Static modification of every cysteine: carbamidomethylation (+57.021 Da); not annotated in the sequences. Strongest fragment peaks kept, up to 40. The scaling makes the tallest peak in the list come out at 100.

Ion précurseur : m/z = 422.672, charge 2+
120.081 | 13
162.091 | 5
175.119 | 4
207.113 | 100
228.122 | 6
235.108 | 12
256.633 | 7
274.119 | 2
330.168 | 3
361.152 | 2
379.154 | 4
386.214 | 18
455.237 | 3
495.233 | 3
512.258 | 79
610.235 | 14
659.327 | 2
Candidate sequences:
* FSGSSSGN(deam)T [90%]
Mods: deamidation on N8; Formula: C33H49N9O17; Calculated monoisotopic mass: 843.3246 Da; Cleavages seen: 3 of 8; From protein: Immunoglobulin lambda variable 3-19 (IGLV3-19, P01714); Residues: 80-88; Taxon: Homo sapiens; Neutral mass: 843.329 Da; Order not fixed by the main ion series: F1-S2, G3-S4, S5-G7, N8-T9
Peak assignments: 120.081 [F immonium], 207.113 [a2], 235.108 [b2], 274.119 [b3-H2O], 361.152 [b4-H2O], 379.154 [b4], 610.235 [b7]

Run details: The sample derives from Homo sapiens. Kinases were enriched with multidrug inhibitor beads from human samples and analysed on a 2 m monolithic silica-C18 column to discover kinase peptides. The runs were used to build a reference spectral library for kinase detection by parallel reaction monitoring. The sample: extract: multidrug inhibitor bead kinase enrichment; method: 2 m monolithic silica-C18 column, Q Exactive. Frag. method: HCD.